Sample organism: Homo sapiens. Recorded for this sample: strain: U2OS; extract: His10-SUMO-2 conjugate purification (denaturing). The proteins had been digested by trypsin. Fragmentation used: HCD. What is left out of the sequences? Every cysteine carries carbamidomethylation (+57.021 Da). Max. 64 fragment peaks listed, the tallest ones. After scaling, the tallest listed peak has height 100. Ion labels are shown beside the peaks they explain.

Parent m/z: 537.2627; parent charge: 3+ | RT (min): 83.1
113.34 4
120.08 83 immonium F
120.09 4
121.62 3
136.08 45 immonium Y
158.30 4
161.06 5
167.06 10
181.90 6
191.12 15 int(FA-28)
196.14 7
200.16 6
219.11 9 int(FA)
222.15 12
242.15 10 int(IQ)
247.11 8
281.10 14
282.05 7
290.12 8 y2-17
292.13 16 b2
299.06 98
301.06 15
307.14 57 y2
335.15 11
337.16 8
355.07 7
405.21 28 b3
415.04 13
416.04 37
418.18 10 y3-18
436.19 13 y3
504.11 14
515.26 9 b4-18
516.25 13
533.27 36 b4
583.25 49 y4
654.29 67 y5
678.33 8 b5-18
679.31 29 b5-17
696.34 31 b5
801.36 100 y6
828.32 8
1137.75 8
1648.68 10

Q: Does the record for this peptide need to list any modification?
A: Nope.

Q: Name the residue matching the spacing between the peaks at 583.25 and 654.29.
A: A gap of 71.04 fits alanine (A), residue mass 71.04.

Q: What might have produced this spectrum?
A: QYIQYLFAFECK (confidence 99%)

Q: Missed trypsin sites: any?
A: No.

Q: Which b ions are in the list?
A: b2, b3, b4 and b5.

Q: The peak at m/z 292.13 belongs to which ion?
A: m/z 292.13 is assigned as b2, that is, the first 2 residues (QY), charge 1+.